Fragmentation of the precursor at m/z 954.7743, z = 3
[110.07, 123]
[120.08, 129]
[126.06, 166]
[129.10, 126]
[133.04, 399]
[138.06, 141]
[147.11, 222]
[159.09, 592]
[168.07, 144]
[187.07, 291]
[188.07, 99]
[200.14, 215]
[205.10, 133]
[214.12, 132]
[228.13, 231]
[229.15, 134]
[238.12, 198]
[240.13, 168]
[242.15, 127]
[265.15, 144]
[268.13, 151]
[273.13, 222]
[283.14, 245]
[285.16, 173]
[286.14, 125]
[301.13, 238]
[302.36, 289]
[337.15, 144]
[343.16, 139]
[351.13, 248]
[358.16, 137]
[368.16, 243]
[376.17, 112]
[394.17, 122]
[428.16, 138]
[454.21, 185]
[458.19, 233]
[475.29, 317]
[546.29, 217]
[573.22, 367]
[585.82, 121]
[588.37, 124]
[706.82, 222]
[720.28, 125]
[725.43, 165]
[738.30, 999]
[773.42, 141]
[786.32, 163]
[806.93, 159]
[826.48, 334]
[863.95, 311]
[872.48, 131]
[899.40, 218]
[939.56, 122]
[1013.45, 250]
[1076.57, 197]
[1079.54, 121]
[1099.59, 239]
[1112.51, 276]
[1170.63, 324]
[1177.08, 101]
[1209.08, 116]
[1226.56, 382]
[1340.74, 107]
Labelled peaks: 147.11 (y1 +K), 475.29 (y4 +SQL), 588.37 (y5 +I), 725.43 (y6 +H), 826.48 (y7 +T), 939.56 (y8 +I), 1099.59 (y9 +C(cam)), 1170.63 (y10 +A), 585.82 (y10^2), 1340.74 (y12 +GL), 806.93 (y15^2 +GTN), 863.95 (y16^2 +N), 1079.54 (y20^2), 1209.08 (y23^2 +GSD), 187.07 (b2 +EG), 286.14 (b3 +V), 129.10 (y1-H2O), 1177.08 (y23-CH4SO^2), 268.13 (b3-H2O), 428.16 (b4-H2O), 242.15 (GLA internal), 285.16 (ING internal), 110.07 (imm. H), 133.04 (imm. C(cam))
Top candidate: EGVC(cam)GSDGM(ox)NINGTNGLAC(cam)ITHISQLK (0.45); else EGVC(cam)GSDGM(ox)NINGTNGLAC(cam)ITHLSQLK (0.45)
The I/L forms fit the peaks equally well.

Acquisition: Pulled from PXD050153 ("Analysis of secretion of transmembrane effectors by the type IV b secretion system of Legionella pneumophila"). The sample comes from Legionella pneumophila. Cleaved with trypsin. The peptide ions were fragmented by HCD; the mass spectrometer was Q Exactive.